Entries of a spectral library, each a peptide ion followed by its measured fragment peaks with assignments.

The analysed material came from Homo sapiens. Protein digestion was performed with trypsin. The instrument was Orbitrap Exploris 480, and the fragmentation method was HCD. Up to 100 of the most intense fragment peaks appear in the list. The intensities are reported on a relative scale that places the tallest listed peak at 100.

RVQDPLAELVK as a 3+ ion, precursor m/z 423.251
120.08/19% = b2-NH3²⁺; 127.09/5%; 129.10/21% = y1-H2O; 130.09/11% = y1-NH3; 136.08/13%; 147.11/24% = y1; 162.47/4%; 173.09/6% = int AE-CO; 175.12/9%; 183.15/11%
185.13/3% = int LA; 185.17/5%; 199.18/5%; 201.09/24% = int AE; 217.14/7%; 227.07/8%; 228.18/6% = a2; 228.46/36%; 228.49/18%; 246.18/15% = y2
249.67/4%; 256.18/21% = b2; 273.20/8%; 298.66/6% = b5²⁺; 303.39/3%; 314.17/33% = int LAE; 315.18/4%; 359.27/10% = y3; 384.23/14% = b3; 385.24/18% = y7²⁺
427.27/8%; 472.23/4%; 481.25/7% = b4-H2O; 482.24/6% = b4-NH3; 488.31/15% = y4; 499.26/100% = b4; 524.31/4% = int PLAEL; 559.34/52% = y5; 596.31/42% = b5; 633.49/4%
672.43/11% = y6; 709.40/5% = b6; 769.48/4% = y7; 1172.16/5%
Reliability: 99%

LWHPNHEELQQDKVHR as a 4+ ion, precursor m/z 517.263
120.08/50%; 129.10/100%; 130.09/26%; 136.08/34%; 141.10/35%; 147.11/29%; 156.08/14%; 159.09/16% = imm. W; 166.06/11%; 175.12/39% = y1
177.10/53%; 205.10/19%; 212.10/11%; 213.14/14%; 228.45/16%; 228.48/37%; 230.11/8%; 237.14/9%; 251.15/10%; 266.16/18%
267.11/10%; 272.18/16% = a2; 284.17/16%; 312.18/12% = y2; 324.15/11%; 326.67/8%; 331.16/9%; 372.66/13%; 400.20/10%; 408.72/8%
411.25/16% = y3; 419.53/11%; 421.69/20%; 423.21/13%; 425.26/16%; 429.21/9%; 430.20/17%; 437.23/9% = b3; 440.24/20%; 442.47/11% = y14⁴⁺
442.72/12% = y14⁴⁺ isotope; 447.23/11% = y7-NH3²⁺; 473.58/9% = y11³⁺; 474.24/12%; 486.74/12%; 487.76/10%; 496.60/9%; 502.27/10%; 511.26/8%; 511.59/9% = y12³⁺
512.27/10%; 522.24/9% = b8²⁺; 523.27/12%; 532.26/13%; 539.33/9% = y4; 543.94/12% = y13³⁺; 544.27/19%; 553.32/12%; 558.80/28%; 566.27/11%
576.80/9% = y9²⁺; 583.96/10%; 585.31/8%; 599.77/14%; 608.28/18%; 610.29/9%; 611.31/8%; 613.82/8%; 614.31/22%; 616.27/8%
622.83/9%; 641.34/14% = y10²⁺; 642.82/8% = b10²⁺; 654.37/20% = y5; 655.34/10%; 658.68/8%; 673.34/24%; 690.37/28%; 691.36/8%; 701.37/9%
709.86/9% = y11²⁺; 710.37/9%; 711.85/15%; 720.33/10%; 725.32/8%; 731.30/25%; 758.37/8% = y12-NH3²⁺; 767.40/8%; 782.43/12% = y6; 797.88/9%
798.38/11%; 807.39/8%; 815.41/20% = y13²⁺; 815.89/8%; 837.45/21%; 972.46/12%; 974.49/9%; 990.50/9%; 1087.47/12%; 1200.55/8%
Reliability: 99%